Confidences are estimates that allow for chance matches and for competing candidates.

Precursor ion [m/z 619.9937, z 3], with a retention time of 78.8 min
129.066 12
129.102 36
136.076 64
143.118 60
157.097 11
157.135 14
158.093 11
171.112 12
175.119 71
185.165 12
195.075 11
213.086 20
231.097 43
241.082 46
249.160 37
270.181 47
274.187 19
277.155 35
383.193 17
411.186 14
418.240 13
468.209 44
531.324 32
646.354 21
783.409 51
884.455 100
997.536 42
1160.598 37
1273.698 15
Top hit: EEGLGVLYITHDLATAR, very strong
Elemental formula: C82H132N22O27
Backbone bonds with an ion: 9 of 16
Measured neutral mass: 1856.959 Da
Matched peaks: 129.102 is GV-CO internal; 136.076 is imm. Y; 143.118 is GL-CO internal; 157.097 is GV internal; 158.093 is y1-NH3; 171.112 is GL internal; 175.119 is y1; 231.097 is a2; 241.082 is b2-H2O; 249.160 is LY-CO internal; 270.181 is LGV internal; 277.155 is LY internal; 411.186 is b4-H2O; 418.240 is y4; 468.209 is b5-H2O; 531.324 is y5; 646.354 is y6; 783.409 is y7; 884.455 is y8; 997.536 is y9; 1160.598 is y10; 1273.698 is y11

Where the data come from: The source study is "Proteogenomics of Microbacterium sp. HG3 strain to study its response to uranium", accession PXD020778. The sample under study is from Microbacterium sp. Conditions of this sample: strain: HG3. Digest: trypsin. Acquired on Q Exactive HF.